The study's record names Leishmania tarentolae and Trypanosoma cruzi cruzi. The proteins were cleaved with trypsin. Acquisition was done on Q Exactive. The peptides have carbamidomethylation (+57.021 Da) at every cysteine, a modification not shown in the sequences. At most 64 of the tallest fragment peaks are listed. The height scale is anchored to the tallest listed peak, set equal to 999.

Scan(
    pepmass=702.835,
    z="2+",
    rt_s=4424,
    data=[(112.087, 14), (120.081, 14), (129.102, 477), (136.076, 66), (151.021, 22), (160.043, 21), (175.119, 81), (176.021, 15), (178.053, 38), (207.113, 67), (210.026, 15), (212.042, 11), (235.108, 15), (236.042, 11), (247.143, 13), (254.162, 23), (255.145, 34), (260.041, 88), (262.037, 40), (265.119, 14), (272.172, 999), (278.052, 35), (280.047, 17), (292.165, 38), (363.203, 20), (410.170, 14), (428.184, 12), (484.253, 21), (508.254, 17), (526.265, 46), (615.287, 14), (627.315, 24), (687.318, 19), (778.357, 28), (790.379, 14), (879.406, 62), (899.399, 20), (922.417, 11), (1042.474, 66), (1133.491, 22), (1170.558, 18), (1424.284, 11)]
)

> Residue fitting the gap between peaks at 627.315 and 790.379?
The difference is 163.064, which corresponds to tyrosine (Y), residue mass 163.063.

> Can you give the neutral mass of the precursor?
First m/z − 1.00728, then × 2: 1403.655 Da.

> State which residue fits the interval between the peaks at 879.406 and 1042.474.
Difference 163.068, in line with tyrosine (Y) (residue mass 163.063).

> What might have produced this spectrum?
AYKYTYMPDPR (0.99)

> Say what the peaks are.
272.172 = y2, 175.119 = y1, 207.113 = a2, 1042.474 = y8, 136.076 = immonium Y, 879.406 = y7, 526.265 = b4, 292.165 = internal YK, 255.145 = y2-NH3, 778.357 = y6, 627.315 = b5, 254.162 = y2-H2O, 1133.491 = b9, 484.253 = y4, 363.203 = b3, 1170.558 = y9, 508.254 = b4-H2O, 235.108 = b2, 410.170 = internal YTY-H2O, 790.379 = b6, 615.287 = y5, 265.119 = internal YT, 112.087 = immonium R-NH3, 428.184 = internal YTY

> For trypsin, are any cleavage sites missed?
Missed cleavage count: 1; located after K3.

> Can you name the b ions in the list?
b2, b3, b4, b5, b6 and b9.

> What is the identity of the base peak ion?
Ion: y2. m/z: 272.172. Corresponds to the last 2 residues (PR), charge 1+.

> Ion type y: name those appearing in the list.
y1, y2, y4, y5, y6, y7, y8 and y9.